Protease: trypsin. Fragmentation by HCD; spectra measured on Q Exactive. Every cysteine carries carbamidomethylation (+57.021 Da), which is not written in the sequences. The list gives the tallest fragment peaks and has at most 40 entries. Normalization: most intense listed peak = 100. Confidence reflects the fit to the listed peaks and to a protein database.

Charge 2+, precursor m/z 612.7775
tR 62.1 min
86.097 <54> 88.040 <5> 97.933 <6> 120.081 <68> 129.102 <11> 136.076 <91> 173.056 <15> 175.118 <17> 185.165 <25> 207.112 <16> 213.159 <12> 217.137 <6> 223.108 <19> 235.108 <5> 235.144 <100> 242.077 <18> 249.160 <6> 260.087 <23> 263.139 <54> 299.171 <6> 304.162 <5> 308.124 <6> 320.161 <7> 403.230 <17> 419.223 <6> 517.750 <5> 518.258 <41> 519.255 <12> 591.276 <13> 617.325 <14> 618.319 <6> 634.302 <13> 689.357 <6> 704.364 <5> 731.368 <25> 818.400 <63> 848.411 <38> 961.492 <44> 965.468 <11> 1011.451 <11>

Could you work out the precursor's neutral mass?
Multiplying (m/z − 1.00728) by 2 gives a neutral mass of 1223.540 Da.

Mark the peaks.
imm. F 120.081; y7 818.400; y4 518.258; y6 731.368; b3 260.087; b3-18 242.077; y3 403.230; y1 175.118; b2 173.056; y5 617.325; y8 965.468; y9-18^2+ 517.750; y2 304.162; a1 88.040

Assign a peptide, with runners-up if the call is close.
1. DGSFSNVDVER (very high, 99%)

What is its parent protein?
JmjC domain-containing protein (NEMVEDRAFT_v1g245101, A7SGD8), residues 203 to 213.